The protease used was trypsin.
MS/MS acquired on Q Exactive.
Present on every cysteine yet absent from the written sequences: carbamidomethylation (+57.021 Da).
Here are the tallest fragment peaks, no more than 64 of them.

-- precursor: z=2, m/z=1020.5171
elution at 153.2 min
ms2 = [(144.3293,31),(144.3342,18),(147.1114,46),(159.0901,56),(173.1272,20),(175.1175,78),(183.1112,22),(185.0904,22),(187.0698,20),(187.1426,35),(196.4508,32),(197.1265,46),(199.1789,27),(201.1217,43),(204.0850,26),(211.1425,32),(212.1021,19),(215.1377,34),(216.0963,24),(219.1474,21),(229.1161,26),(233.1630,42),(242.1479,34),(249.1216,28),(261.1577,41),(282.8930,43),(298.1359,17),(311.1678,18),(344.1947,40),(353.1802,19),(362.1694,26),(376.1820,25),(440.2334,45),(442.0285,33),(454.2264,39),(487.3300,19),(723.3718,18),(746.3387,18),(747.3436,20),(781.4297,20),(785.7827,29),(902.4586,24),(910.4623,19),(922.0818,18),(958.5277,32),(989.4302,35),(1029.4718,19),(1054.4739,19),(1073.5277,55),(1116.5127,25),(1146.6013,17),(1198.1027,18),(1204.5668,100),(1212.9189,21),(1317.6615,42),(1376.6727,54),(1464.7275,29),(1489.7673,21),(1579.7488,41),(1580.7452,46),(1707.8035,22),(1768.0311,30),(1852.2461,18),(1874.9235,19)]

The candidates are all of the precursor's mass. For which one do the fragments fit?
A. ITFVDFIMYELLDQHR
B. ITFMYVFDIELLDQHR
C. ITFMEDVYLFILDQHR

A. Matched fragment ions of the b and y series: 11 for A, 6 for B and 4 for C.

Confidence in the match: confident
Labelled peaks: 175.1175 y1; 187.1426 a2; 197.1265 b2-H2O; 215.1377 b2; 344.1947 b3-H2O; 362.1694 int. FVD; 376.1820 int. DFI; 440.2334 y3; 723.3718 b6; 781.4297 y6; 910.4623 y7; 1073.5277 y8; 1204.5668 y9; 1317.6615 y10; 1464.7275 y11; 1579.7488 y12; 1580.7452 y12 isotope